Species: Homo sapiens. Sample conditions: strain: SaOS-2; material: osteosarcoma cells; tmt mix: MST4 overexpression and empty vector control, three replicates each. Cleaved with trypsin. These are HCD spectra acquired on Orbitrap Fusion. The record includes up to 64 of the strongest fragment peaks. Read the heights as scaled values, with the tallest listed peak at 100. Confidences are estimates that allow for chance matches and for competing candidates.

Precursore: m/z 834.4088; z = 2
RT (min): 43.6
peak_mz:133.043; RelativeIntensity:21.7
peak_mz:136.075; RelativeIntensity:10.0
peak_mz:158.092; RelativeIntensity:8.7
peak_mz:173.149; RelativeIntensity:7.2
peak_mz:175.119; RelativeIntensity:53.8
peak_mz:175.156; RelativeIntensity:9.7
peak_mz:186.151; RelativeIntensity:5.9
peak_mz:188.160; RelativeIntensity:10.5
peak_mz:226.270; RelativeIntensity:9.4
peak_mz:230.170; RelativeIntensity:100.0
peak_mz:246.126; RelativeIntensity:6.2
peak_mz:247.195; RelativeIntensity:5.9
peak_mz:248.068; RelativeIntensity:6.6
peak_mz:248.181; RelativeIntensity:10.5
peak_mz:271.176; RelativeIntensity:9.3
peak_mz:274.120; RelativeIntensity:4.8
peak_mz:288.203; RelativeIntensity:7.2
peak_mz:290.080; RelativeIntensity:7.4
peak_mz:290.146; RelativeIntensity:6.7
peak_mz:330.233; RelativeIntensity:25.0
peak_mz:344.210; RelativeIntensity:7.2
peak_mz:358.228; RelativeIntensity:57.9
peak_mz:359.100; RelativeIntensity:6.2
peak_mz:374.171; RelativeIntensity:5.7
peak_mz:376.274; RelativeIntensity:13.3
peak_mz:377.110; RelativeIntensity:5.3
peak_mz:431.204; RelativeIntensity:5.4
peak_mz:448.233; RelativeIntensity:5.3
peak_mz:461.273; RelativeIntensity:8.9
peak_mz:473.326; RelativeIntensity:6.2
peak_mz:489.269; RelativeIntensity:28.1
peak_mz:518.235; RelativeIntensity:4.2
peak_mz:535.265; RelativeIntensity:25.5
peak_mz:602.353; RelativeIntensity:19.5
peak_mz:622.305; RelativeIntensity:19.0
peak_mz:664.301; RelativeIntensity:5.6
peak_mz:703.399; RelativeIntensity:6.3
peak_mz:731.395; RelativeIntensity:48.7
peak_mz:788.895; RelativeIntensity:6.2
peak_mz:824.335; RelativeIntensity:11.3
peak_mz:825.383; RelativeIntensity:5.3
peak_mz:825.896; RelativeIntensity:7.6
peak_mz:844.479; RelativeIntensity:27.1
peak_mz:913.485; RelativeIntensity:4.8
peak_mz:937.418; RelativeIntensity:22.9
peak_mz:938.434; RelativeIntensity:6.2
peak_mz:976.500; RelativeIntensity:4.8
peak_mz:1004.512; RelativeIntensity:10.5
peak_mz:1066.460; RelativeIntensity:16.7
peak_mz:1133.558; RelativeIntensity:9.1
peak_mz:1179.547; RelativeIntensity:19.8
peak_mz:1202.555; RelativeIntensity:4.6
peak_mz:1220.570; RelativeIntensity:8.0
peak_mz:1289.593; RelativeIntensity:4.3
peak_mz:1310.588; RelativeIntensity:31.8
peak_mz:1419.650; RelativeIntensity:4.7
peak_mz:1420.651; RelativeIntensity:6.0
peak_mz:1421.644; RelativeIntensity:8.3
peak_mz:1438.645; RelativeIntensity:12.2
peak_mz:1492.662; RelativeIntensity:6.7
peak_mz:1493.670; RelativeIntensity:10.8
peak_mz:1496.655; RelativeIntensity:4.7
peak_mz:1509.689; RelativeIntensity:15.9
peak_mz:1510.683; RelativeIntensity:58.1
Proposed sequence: [TMT6plex]-QMLEIC[Carbamidomethyl]ESC[Carbamidomethyl]IR [99%]
Modified residues: a TMT 6/10/11-plex tag on the N-terminus, carbamidomethylation on C6 and carbamidomethylation on C9
Formula: C65[13C]4H119N18[15N]O22S3
Precursor mass error: -0.8 ppm
Intensity explained: 69%
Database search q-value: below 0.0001
From protein: 52 kDa repressor of the inhibitor of the protein kinase (THAP12, O43422)
Protein positions: 237-247
Observed mass: 1666.803 Da
Peak assignments:
133.04	immonium C(cam)
158.09	y1-NH3
175.12	y1
230.17	whole tag
246.13	internal IC[Carbamidomethyl]-CO
248.07	internal SC[Carbamidomethyl]
271.18	y2-NH3
274.12	internal IC[Carbamidomethyl]
288.20	y2
290.08	internal C[Carbamidomethyl]E
330.23	a1
358.23	b1
359.10	internal C[Carbamidomethyl]ES-H2O
374.17	internal MLE
377.11	internal C[Carbamidomethyl]ES
431.20	y3-NH3
448.23	y3
461.27	a2
489.27	b2
518.24	y4-NH3
535.27	y4
602.35	b3
664.30	y5
703.40	a4
731.40	b4
824.34	y6
825.90	precursor-NH3 2+
844.48	b5
937.42	y7
1004.51	b6
1066.46	y8
1133.56	b7
1179.55	y9
1310.59	y10